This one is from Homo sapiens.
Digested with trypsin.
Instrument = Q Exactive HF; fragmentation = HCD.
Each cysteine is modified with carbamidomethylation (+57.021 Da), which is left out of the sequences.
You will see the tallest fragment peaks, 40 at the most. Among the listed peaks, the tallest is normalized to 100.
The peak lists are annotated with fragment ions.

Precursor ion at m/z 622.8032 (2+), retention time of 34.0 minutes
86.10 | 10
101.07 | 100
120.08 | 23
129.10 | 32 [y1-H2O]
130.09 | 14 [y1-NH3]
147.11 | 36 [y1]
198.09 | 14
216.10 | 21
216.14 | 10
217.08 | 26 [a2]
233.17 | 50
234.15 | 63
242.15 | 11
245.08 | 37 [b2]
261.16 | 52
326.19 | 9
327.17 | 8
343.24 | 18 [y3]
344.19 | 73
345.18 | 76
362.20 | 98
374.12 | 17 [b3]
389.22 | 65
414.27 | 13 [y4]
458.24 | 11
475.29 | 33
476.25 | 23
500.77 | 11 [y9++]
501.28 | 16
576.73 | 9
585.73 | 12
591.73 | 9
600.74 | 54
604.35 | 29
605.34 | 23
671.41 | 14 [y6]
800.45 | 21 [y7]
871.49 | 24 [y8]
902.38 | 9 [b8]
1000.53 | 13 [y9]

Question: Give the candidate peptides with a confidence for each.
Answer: {"DEEAEEKAPVK": "99%"}

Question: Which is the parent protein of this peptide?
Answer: Nucleophosmin (NPM1, P06748), residues 183 to 193.

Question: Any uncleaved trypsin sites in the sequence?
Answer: Missed after K7; count 1.

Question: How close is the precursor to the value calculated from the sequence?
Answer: Theoretical m/z = 622.8039, thus error = -1.1 ppm.